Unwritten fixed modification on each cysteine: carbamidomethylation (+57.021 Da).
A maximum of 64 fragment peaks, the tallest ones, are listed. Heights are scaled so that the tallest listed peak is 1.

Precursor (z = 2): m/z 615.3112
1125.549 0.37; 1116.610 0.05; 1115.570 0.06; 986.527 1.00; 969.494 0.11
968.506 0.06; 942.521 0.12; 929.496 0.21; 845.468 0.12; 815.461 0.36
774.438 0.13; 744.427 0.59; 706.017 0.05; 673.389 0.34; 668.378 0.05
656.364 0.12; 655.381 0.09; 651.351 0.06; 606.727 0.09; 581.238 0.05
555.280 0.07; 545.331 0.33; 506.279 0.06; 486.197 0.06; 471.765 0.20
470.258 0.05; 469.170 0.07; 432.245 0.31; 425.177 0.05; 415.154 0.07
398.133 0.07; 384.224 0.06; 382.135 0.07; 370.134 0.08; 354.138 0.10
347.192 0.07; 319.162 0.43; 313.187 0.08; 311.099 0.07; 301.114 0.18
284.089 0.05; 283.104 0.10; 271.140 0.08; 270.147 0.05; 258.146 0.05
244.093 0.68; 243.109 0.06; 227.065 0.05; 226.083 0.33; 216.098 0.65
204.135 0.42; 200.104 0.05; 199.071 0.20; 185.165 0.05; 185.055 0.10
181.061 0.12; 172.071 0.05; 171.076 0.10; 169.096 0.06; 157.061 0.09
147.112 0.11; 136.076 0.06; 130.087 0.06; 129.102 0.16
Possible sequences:
  NEGNAAQLLDGK (prob. 99%)
PTMs: none
Molecular formula: C50H84N16O20
Monoisotopic mass: 1228.6048 Da
Mass error: +2.5 ppm
Intensity explained: 73%
Bond coverage: 11 of 11
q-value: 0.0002
Protein: C-1-tetrahydrofolate synthase, cytoplasmic (RvY_06441-1, A0A1D1V4V9)
Organism: Ramazzottius varieornatus
Assigned peaks:
  129.102 y1-H2O
  130.087 y1-NH3
  147.112 y1
  172.071 internal GN
  200.104 internal AQ
  204.135 y2
  216.098 a2
  226.083 b2-H2O
  227.065 b2-NH3
  243.109 internal GNA
  244.093 b2
  271.140 internal AAQ
  283.104 b3-H2O
  284.089 b3-NH3
  301.114 b3
  313.187 internal AQL
  319.162 y3
  384.224 internal AAQL
  398.133 b4-NH3
  415.154 b4
  432.245 y4
  469.170 b5-NH3
  470.258 internal QLLD
  486.197 b5
  545.331 y5
  655.381 y6-H2O
  656.364 y6-NH3
  673.389 y6
  744.427 y7
  815.461 y8
  929.496 y9
  968.506 y10-H2O
  969.494 y10-NH3
  986.527 y10
  1115.570 y11

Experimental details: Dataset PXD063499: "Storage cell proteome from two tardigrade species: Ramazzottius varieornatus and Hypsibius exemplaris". Species listed for the study: Ramazzottius varieornatus and Hypsibius exemplaris. Recorded for this sample: material: storage cells; treatment: starved 48 h. The digest was prepared with trypsin. Instrument and fragmentation method: Orbitrap Exploris 480, HCD.